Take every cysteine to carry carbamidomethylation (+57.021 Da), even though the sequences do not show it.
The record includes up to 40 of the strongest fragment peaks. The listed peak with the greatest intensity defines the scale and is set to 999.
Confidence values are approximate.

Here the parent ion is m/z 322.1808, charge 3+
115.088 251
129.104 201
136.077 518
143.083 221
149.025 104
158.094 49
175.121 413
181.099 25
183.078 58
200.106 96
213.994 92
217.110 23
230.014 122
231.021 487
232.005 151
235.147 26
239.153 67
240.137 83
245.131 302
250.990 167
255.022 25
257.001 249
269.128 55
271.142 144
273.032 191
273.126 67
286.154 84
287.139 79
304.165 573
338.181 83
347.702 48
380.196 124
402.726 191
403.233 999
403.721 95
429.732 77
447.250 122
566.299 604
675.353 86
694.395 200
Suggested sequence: AAQKYVER [confident]
Theoretical neutral mass: 963.5138 Da; Explained intensity: 61%; Bond coverage: 7 of 7; Measured neutral mass: 963.521 Da; Residues whose order the peaks leave open: none
Peak assignments: 115.088 [a2+], 136.077 [immonium Y], 143.083 [b2+], 158.094 [y1-NH3+], 175.121 [y1+], 200.106 [internal AQ], 271.142 [b3+], 286.154 [y2-H2O+], 287.139 [y2-NH3+], 304.165 [y2+], 347.702 [y5++], 402.726 [y6-H2O++], 403.233 [y3+], 447.250 [y7++], 566.299 [y4+], 694.395 [y5+]

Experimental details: Organism of origin: Homo sapiens. enzyme=trypsin. Frag. method: HCD.